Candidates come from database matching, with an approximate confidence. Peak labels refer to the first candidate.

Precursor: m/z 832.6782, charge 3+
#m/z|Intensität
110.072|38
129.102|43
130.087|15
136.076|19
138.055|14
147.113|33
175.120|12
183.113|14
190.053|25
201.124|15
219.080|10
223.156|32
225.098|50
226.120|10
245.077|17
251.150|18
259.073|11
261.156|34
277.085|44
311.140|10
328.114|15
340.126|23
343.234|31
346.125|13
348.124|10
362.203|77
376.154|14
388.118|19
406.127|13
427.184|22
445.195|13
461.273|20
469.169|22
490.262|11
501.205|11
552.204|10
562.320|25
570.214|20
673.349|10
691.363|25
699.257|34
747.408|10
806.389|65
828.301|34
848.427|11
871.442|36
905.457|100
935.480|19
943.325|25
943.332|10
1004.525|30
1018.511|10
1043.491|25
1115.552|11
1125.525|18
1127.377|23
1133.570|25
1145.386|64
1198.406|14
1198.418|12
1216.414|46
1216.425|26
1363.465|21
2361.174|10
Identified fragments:
m/z 147.113: y1+ +K
m/z 261.156: y2+ +N
m/z 362.203: y3+ +T
m/z 461.273: y4+ +V
m/z 562.320: y5+ +T
m/z 691.363: y6+ +E
m/z 806.389: y7+ +D
m/z 905.457: y8+ +V
m/z 1004.525: y9+ +V
m/z 1133.570: y10+ +E
m/z 225.098: b2+ +SH
m/z 340.126: b3+ +D
m/z 469.169: b4+ +E
m/z 570.214: b5+ +T
m/z 699.257: b6+ +E
m/z 828.301: b7+ +E
m/z 943.325: b8+ +D
m/z 1145.386: b10+ +SD
m/z 1216.425: b11+ +A
m/z 1363.465: b12+ +M[Oxidation]
m/z 129.102: y1-H2O+
m/z 130.087: y1-NH3+
m/z 673.349: y6-H2O+
m/z 1115.552: y10-H2O+
m/z 552.204: b5-H2O+
m/z 1127.377: b10-H2O+
m/z 1198.418: b11-H2O+
m/z 183.113: internal-TV-H2O
m/z 201.124: internal-TV
m/z 219.080: internal-AM[Oxidation]
m/z 245.077: internal-DE
m/z 259.073: internal-M[Oxidation]E-H2O
m/z 277.085: internal-M[Oxidation]E
m/z 328.114: internal-DET-H2O
m/z 346.125: internal-DET
m/z 348.124: internal-AM[Oxidation]E
m/z 376.154: internal-M[Oxidation]EV
m/z 445.195: internal-VDET
m/z 110.072: imm H
Leading candidate: SHDETEEDSDAM[Oxidation]EVVDETVTNK, probability 0.99
Chemical formula: C98H154N26O48S
Share of listed intensity explained: 71%
Cleavages seen: 19 of 21
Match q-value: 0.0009
Stretches of unproven order: S1-H2, S9-D10

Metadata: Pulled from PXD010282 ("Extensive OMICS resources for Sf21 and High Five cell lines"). Species in the dataset: Spodoptera frugiperda and Trichoplusia ni. Digest: trypsin. Note that fragments of known charge are reported as if singly charged.